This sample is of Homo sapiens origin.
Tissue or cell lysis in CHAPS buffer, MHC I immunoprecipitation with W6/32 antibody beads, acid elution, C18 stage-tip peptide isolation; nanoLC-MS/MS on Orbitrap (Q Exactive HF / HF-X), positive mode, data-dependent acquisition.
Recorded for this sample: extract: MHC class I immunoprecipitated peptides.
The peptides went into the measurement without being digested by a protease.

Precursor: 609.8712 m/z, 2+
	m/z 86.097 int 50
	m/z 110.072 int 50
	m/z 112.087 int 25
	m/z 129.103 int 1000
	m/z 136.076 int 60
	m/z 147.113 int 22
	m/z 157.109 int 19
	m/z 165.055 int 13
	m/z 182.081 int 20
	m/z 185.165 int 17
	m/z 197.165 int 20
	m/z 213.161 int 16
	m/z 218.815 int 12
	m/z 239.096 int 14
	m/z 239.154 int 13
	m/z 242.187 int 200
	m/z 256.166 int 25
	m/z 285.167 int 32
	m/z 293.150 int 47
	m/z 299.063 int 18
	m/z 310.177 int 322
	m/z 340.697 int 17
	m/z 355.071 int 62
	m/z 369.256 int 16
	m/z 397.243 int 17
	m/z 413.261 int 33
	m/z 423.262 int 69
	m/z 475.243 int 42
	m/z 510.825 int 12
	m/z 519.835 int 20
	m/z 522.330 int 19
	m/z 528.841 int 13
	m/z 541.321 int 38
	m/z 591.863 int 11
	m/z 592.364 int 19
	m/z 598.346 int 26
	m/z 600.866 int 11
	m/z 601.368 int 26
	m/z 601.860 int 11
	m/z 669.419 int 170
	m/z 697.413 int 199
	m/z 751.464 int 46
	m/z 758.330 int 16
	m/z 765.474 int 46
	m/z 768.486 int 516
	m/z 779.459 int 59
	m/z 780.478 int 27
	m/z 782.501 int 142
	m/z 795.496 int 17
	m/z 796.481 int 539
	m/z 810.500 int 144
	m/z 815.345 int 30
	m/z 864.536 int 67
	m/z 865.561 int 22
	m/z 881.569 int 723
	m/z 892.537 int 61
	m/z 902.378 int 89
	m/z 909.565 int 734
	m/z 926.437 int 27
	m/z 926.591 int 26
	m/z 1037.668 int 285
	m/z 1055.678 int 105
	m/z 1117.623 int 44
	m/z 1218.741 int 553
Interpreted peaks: immonium L/I = 86.097 | immonium R-NH3 = 112.087 | immonium Y = 136.076 | y1 = 182.081 | int(GVV) = 256.166 | b2 = 285.167 | y2-NH3 = 293.150 | y2 = 310.177 | b6-NH3²⁺ = 340.697 | b3 = 413.261 | y3 = 423.262 | b9-NH3²⁺ = 510.825 | y4 = 522.330 | b4 = 541.321 | b5 = 598.346 | precursor-H2O²⁺ = 600.866 | a6 = 669.419 | b6 = 697.413 | a7 = 768.486 | b7-NH3 = 779.459 | b7 = 796.481 | a8 = 881.569 | b8-NH3 = 892.537 | b8 = 909.565 | b9 = 1037.668 | precursor = 1218.741
Peptide: RQKQGVVLKY, very strong, 99%
PTMs: none | Formula: C55H95N17O14 | Calculated mass: 1217.7244 Da | Precursor mass error: +2.8 ppm | Share of listed intensity explained: 65% | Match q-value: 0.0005